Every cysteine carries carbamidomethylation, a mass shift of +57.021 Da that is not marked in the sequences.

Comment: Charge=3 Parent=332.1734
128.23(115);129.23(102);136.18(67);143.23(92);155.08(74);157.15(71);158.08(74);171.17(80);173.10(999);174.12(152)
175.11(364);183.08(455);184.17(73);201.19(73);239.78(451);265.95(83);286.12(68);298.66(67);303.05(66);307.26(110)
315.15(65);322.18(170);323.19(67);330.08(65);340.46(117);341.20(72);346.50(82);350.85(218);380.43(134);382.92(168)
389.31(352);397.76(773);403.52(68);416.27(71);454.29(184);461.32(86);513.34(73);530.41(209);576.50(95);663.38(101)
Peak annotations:
a2	173.10
y6^2+	397.76
b2-H2O	183.08
y3^2+	239.78
y1	175.11
y7^2+	454.29
y2	322.18
y3-NH3	461.32
b2	201.19
y1-H2O	157.15
b3	315.15
Suggested sequence: SLNSDRFR, almost certain
PTMs: none | Calculated mass: 993.4992 Da | Mass error: -0.8 ppm | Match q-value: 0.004 | Source protein: dTDP-4-dehydrorhamnose reductase (TK0001_1611, A0A2N9ALN2) | Species: Methylorubrum extorquens | Measured neutral mass: 993.498 Da | Order taken from the database: S4-D5

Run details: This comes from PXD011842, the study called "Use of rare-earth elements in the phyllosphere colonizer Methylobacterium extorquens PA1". The origin of the sample is Methylorubrum extorquens PA1. The sample: strain: PA1; material: bacterial cells. enzyme=trypsin. These are HCD spectra acquired on Orbitrap Fusion. Expect fragment mass errors of up to 0.5 m/z.